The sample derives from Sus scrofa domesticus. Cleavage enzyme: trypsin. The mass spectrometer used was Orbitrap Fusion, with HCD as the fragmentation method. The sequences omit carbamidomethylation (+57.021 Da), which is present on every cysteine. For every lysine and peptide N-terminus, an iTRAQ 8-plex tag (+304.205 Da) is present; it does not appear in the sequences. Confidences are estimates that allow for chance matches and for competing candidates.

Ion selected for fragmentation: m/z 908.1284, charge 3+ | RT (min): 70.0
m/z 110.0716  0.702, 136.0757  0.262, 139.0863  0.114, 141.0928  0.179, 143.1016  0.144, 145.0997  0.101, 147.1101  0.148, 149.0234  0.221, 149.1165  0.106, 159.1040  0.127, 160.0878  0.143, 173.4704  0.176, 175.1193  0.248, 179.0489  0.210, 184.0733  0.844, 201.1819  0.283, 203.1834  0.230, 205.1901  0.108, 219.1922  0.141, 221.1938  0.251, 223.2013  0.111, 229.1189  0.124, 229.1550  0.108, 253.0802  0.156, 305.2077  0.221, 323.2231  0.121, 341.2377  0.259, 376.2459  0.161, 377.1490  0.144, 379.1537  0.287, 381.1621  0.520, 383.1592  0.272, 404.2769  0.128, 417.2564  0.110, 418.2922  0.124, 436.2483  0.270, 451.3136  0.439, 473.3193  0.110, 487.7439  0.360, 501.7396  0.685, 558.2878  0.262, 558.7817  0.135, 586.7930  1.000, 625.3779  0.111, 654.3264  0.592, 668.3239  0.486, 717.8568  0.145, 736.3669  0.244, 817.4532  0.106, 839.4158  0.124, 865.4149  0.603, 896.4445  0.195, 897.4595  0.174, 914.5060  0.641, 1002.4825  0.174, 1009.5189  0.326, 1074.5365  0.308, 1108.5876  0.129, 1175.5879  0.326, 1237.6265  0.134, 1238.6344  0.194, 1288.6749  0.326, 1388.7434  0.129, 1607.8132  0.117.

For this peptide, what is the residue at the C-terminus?
The residue is arginine (R).

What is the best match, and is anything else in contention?
- MWNEHLGYVLTCPSNLGTGLR - 99%

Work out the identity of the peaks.
110.07 imm. H | 136.08 imm. Y | 175.12 y1 | 436.25 b1 | 501.74 b5++ | 558.29 b6++ | 586.79 b7++ | 668.32 b8++ | 717.86 b9++ | 736.37 b3 | 817.45 y8 | 865.41 b4 | 896.44 b12-NH3++ | 914.51 y9 | 1002.48 b5 | 1074.54 y10 | 1175.59 y11 | 1288.67 y12 | 1607.81 y15

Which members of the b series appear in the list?
b1, b3, b4, b5, b6, b7, b8 and b9.

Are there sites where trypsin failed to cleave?
None were missed.

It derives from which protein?
Creatine kinase M-type (CKM, Q5XLD3), residues 272 to 292 (not unique: other genes encoding it, 1).

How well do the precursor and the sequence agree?
m/z calculated: 908.1297. Resulting error: -1.5 ppm.